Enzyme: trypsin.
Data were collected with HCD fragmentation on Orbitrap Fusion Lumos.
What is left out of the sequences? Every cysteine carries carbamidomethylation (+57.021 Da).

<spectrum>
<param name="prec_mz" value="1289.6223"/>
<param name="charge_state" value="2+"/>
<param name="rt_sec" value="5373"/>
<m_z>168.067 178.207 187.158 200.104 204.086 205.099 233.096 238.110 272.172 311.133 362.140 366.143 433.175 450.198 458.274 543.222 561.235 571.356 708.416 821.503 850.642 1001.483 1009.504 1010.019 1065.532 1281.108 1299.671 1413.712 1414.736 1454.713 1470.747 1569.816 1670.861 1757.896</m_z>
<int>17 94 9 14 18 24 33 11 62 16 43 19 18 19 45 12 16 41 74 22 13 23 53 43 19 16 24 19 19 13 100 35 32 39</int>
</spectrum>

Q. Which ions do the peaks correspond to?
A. y2 +PR 272.17, y4 +SV 458.27, y5 +L 571.36, y6 +H 708.42, y7 +L 821.50, y11 1299.67, y12 +N 1413.71, y13 +G 1470.75, y14 +V 1569.82, y15 +T 1670.86, y16 +S 1757.90, y18 2+ +PY 1009.50, b2 +TM 233.10, b3 +E 362.14, b4 +A 433.18, b5 +Q 561.24, b5-H2O 543.22, a2 205.10, parent-NH3 2+ 1281.11, internal AQ 200.10

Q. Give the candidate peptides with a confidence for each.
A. TMEAQPYSTVGNSNNYLHLSVPR
Probability: 99%

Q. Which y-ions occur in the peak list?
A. y2, y4, y5, y6, y7, y11, y12, y13, y14, y15, y16 and y18.

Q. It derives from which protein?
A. Complement C3 (C3, H9EXI6), residues 440 to 462; it is shared, with other genes numbering 1.

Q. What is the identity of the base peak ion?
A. m/z 1470.747 corresponds to y13, i.e. the last 13 residues (GNSNNYLHLSVPR), charge 1+.